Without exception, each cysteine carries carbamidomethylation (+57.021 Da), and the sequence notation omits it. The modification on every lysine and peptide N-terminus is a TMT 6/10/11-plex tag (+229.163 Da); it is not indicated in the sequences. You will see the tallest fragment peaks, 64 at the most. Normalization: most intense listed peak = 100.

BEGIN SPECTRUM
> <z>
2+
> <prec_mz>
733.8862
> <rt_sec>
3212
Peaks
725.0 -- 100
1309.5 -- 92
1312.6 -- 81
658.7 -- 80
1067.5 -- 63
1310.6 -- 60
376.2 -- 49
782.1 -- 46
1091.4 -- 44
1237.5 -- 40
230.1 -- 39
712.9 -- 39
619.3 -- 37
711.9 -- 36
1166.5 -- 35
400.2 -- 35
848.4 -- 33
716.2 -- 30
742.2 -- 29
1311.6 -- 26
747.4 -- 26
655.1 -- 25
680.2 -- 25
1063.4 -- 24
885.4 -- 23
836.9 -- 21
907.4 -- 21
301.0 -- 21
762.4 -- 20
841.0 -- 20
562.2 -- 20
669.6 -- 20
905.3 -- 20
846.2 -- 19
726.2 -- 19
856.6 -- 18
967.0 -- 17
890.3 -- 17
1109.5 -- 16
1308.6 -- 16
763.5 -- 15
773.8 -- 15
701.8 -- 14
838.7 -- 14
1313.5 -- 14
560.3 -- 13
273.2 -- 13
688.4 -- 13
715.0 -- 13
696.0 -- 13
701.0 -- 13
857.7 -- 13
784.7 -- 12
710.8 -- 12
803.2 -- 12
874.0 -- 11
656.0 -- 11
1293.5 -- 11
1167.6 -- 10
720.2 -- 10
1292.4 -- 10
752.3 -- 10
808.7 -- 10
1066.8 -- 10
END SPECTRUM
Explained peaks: y(1) +K 376.2 | y(2) +W 562.2 | y(3) +G 619.3 | y(4) +Q 747.4 | y(5) +C 907.4 | y(6) +C 1067.5 | y(7) +V 1166.5 | b(1) +A 301.0 | b(2) +V 400.2 | b(3) +C 560.3 | b(4) +C 720.2 | b(5) +Q 848.4 | b(6) +G 905.3 | b(7) +W 1091.4 | a(1) 273.2 | a(7) 1063.4 | prec-H2O 2+ 725.0 | y(7) M+1 1167.6
Peptide: AVCCQGWK, 99%
Elemental formula: C58[13C]8H105N15[15N]2O16S2
Calculated mass: 1465.7576 Da
Bonds covered: 7 of 7
Cleavage: one end was not made by the enzyme

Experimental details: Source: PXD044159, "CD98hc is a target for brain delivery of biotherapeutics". Species: Homo sapiens. Enzyme used for proteolysis: trypsin. Instrument = Orbitrap Fusion; fragmentation = CID. Fragment masses are of low resolution, good to about 0.5 m/z.